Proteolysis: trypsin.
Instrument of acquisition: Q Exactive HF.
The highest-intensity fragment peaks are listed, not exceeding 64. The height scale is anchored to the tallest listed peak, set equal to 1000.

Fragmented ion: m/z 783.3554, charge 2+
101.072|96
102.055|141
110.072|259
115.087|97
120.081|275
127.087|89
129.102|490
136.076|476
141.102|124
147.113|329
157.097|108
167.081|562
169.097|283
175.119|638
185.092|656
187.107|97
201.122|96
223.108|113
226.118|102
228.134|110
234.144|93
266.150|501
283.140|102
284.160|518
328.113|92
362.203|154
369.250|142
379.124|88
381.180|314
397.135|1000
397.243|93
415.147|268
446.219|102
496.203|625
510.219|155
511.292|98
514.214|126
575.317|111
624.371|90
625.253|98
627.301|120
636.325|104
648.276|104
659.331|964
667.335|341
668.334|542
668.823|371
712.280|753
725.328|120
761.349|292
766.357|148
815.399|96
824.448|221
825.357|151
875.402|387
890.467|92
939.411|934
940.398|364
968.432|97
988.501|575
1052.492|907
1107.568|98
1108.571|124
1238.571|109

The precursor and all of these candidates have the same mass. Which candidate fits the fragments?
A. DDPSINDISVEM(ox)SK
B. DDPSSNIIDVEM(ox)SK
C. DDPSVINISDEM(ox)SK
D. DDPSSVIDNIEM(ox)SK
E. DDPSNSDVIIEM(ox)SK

DDPSVINISDEM(ox)SK, labeled C.

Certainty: 99%
Assigned peaks: [(102.055, "immonium E"), (129.102, "y(1)-H2O"), (147.113, "y(1)"), (157.097, "int PS-CO"), (167.081, "int PS-H2O"), (169.097, "int SV-H2O"), (185.092, "int PS"), (187.107, "int SV"), (201.122, "int IS"), (228.134, "int IN"), (234.144, "y(2)"), (266.150, "int PSV-H2O"), (284.160, "int PSV"), (328.113, "b(3)"), (381.180, "y(3)"), (397.135, "b(4)-H2O"), (397.243, "int PSVI"), (415.147, "b(4)"), (496.203, "b(5)-H2O"), (510.219, "y(4)"), (514.214, "b(5)"), (624.371, "int PSVINI"), (625.253, "y(5)"), (627.301, "b(6)"), (636.325, "y(12)-CH4SO 2+"), (659.331, "y(12)-H2O 2+"), (668.334, "y(12) 2+"), (712.280, "y(6)"), (825.357, "y(7)"), (939.411, "y(8)"), (1052.492, "y(9)"), (1238.571, "y(11)")]